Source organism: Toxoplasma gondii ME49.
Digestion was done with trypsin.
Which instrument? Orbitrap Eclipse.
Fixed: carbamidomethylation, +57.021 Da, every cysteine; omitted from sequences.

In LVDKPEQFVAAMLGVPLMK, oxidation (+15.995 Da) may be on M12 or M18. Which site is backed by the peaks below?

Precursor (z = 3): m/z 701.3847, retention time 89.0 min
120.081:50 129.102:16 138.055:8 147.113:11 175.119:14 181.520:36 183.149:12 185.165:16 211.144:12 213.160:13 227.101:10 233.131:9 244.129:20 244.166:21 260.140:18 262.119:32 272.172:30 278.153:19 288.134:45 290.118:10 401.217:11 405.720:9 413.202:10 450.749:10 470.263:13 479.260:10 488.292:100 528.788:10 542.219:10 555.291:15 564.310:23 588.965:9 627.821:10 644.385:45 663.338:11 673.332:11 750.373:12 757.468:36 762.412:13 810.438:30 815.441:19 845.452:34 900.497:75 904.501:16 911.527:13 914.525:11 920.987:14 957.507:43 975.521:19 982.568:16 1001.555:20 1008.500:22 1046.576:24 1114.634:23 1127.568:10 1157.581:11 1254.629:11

Ion evidence (y4+ at 488.292, y6+ at 644.385 and y7+ at 757.468) fits M12, not M18. Result: site M12, LVDKPEQFVAAM(ox)LGVPLMK.

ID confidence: 99%
Marked peaks:
| m/z | ion |
|---|---|
| 120.081 | Imm-F |
| 129.102 | y1-H2O+ |
| 147.113 | y1+ |
| 183.149 | int. PL-CO |
| 185.165 | a2+ |
| 211.144 | int. PL |
| 213.160 | b2+ |
| 227.101 | int. PE |
| 244.129 | int. DK |
| 278.153 | y2+ |
| 290.118 | int. AAM(ox) |
| 405.720 | b7++ |
| 479.260 | b8++ |
| 488.292 | y4+ |
| 528.788 | b9++ |
| 564.310 | b10++ |
| 644.385 | y6+ |
| 757.468 | y7+ |
| 810.438 | b7+ |
| 904.501 | y8+ |
| 957.507 | b8+ |
| 1046.576 | y10+ |